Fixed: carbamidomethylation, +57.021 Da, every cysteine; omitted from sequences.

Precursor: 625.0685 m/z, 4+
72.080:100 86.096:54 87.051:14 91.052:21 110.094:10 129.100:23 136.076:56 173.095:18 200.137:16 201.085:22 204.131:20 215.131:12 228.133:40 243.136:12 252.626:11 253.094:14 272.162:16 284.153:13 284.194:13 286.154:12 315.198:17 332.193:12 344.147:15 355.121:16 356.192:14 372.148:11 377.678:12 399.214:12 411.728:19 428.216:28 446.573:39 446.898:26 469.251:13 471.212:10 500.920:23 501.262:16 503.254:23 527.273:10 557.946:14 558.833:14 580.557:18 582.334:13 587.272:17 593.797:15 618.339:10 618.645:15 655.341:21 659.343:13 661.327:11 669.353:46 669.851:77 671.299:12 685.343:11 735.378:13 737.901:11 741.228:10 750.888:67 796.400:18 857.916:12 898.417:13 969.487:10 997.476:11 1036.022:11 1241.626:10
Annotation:
204.131  y2
332.193  y3
469.251  y4
582.334  y5
669.353  y12^2
446.573  y12^3
750.888  y13^2
500.920  y13^3
857.916  y15^2
228.133  b2
428.216  b4
527.273  b5
655.341  b6
898.417  b9
997.476  b10
129.100  y1-H2O
200.137  a2
201.085  internal-EA
356.192  internal-AVQG
372.148  internal-QGAD
72.080  imm V
86.096  imm L/I
136.076  imm Y
Best match: NIEAVQGADVYPASQQMLIHQGK
How sure: 0.99
PTMs: none | Chemical formula: C108H173N31O35S | Error: +0.7 ppm | From protein: Ubiquitin receptor RAD23 (L484_008644, W9SB85) | Residues the ladder does not order: N1-I2, E3-A4, G7-A8, P12-L18, G22-K23

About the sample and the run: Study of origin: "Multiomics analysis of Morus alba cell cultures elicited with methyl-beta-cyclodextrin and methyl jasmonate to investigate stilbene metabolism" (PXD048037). Species of origin: Morus alba. Sample details: material: suspension culture cells; extract: total protein, phenol extraction, tryptic digest. The digesting enzyme was trypsin. Which instrument and fragmentation? 6550 iFunnel Q-TOF LC/MS and CID.